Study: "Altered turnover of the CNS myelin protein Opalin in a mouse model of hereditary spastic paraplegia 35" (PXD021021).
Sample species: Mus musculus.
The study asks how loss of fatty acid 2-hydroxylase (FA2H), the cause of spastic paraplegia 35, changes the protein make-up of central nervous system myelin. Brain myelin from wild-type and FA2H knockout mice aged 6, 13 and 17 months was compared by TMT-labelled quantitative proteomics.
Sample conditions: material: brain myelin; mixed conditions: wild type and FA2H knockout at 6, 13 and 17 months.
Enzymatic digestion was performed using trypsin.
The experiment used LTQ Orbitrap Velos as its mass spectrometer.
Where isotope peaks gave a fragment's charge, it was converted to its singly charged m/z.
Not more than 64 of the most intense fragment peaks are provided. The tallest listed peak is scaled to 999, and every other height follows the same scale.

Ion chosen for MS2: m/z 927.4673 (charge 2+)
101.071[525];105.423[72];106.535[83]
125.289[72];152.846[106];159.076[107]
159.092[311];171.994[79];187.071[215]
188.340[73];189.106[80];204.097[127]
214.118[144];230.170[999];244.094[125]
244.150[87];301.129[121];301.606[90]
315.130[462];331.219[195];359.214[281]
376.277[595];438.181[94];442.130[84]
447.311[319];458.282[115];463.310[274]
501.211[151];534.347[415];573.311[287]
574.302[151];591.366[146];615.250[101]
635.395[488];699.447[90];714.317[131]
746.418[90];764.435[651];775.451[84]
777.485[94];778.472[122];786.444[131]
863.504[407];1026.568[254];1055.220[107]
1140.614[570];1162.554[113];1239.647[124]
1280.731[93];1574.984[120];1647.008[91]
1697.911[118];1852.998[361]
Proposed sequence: ADQWNVNYVETSAK[+229.1629], confident, 99%
Mods: a TMT 6/10/11-plex tag on K14
Molecular formula: C79[13C]4H125N20[15N]O27
Explained intensity: 63%
Source protein: Ras-related protein Ral-A (Rala, P63321)
Measured neutral mass: 1852.920 Da
Assigned peaks:
101.071[525] <immonium Q>;105.423[72] <?>;106.535[83] <?>
125.289[72] <?>;152.846[106] <?>;159.076[107] <a2+>
159.092[311] <immonium W>;171.994[79] <?>;187.071[215] <b2+>
188.340[73] <?>;189.106[80] <?>;204.097[127] <?>
214.118[144] <int(NV)>;230.170[999] <whole tag>;244.094[125] <int(DQ)>
244.150[87] <?>;301.129[121] <int(WN)>;301.606[90] <?>
315.130[462] <b3+>;331.219[195] <?>;359.214[281] <?>
376.277[595] <y1+>;438.181[94] <?>;442.130[84] <?>
447.311[319] <y2+>;458.282[115] <?>;463.310[274] <?>
501.211[151] <b4+>;534.347[415] <y3+>;573.311[287] <?>
574.302[151] <?>;591.366[146] <?>;615.250[101] <b5+>
635.395[488] <y4+>;699.447[90] <?>;714.317[131] <b6+>
746.418[90] <y5-H2O+>;764.435[651] <y5+>;775.451[84] <?>
777.485[94] <?>;778.472[122] <?>;786.444[131] <?>
863.504[407] <y6+>;1026.568[254] <y7+>;1055.220[107] <?>
1140.614[570] <y8+>;1162.554[113] <?>;1239.647[124] <?>
1280.731[93] <?>;1574.984[120] <?>;1647.008[91] <?>
1697.911[118] <?>;1852.998[361] <?>